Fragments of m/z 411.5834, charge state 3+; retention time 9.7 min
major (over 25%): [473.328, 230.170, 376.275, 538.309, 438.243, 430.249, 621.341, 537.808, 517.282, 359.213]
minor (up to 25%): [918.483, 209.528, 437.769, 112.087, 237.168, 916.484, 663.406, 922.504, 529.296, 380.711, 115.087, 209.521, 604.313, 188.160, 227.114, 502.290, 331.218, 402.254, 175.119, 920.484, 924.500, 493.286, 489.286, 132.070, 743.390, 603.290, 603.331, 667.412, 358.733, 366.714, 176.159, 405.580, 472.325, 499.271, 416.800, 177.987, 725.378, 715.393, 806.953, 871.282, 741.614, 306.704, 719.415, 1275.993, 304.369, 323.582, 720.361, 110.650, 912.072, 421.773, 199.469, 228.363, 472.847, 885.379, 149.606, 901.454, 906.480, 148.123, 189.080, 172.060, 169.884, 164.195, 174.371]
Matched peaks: y1 +K[TMT6plex] (376.275), y2 +P (473.328), y2(2+) (237.168), y4(2+) +SR (358.733), y5(2+) +S (402.254), y6(2+) +A (437.769), b1 +[TMT6plex]-E (359.213), b2 +A (430.249), b3 +S (517.282), b4 +S (604.313), b5(2+) +R (380.711), y3-NH3(2+) (306.704), b3-H2O (499.271), b5-NH3 (743.390), a1 (331.218), a3 (489.286), precursor-H2O(3+) (405.580), imm. R-NH3 (112.087), intact tag (230.170)
Likeliest peptide: [TMT6plex]-EASSRPK[TMT6plex]
Confidence: near certain
Next best: none
Precursor mass error: -0.5 ppm; Explained intensity: 48%; Cleavages seen: 6 of 6; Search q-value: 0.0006; Observed mass: 1231.728 Da

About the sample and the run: Taxonomy: Homo sapiens. Sample conditions: run type: fraction series; material: cells; fraction: 4. The proteins had been digested by trypsin. Fragmentation: HCD; instrument: Q Exactive HF.